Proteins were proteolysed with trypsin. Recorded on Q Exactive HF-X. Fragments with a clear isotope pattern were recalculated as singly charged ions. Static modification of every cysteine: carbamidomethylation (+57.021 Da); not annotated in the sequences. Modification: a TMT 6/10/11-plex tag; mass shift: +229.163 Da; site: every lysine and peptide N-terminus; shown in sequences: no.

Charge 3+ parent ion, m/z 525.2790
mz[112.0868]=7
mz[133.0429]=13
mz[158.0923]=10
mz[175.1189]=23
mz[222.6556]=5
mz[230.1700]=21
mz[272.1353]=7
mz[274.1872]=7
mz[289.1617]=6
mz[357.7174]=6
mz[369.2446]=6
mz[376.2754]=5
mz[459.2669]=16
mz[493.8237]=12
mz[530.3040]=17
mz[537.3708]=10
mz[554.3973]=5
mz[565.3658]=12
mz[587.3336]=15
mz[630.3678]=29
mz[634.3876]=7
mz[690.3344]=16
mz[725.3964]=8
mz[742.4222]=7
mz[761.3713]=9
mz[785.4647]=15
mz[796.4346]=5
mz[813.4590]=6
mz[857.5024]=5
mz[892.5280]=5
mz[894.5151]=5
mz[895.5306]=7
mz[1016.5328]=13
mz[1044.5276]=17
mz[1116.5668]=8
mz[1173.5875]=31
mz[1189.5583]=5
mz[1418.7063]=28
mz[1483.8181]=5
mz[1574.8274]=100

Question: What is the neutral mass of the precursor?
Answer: Neutral mass: 1572.815 Da; formula: (m/z − 1.00728) × 3.

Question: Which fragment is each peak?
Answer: 112.0868 [immonium R-NH3]; 133.0429 [immonium C(cam)]; 158.0923 [y1-NH3+]; 175.1189 [y1+]; 230.1700 [whole tag]; 272.1353 [y3-NH3+]; 289.1617 [y3+]; 459.2669 [y5+]; 530.3040 [y6+]; 554.3973 [a3+]; 565.3658 [b3-NH3+]; 690.3344 [y7+]; 725.3964 [b4-NH3+]; 742.4222 [b4+]; 761.3713 [y8+]; 785.4647 [a5+]; 796.4346 [b5-NH3+]; 813.4590 [b5+]; 1016.5328 [a7+]; 1044.5276 [b7+]

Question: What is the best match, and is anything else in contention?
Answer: RPVCAACAGLGGR - 0.99

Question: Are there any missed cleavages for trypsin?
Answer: Zero missed sites.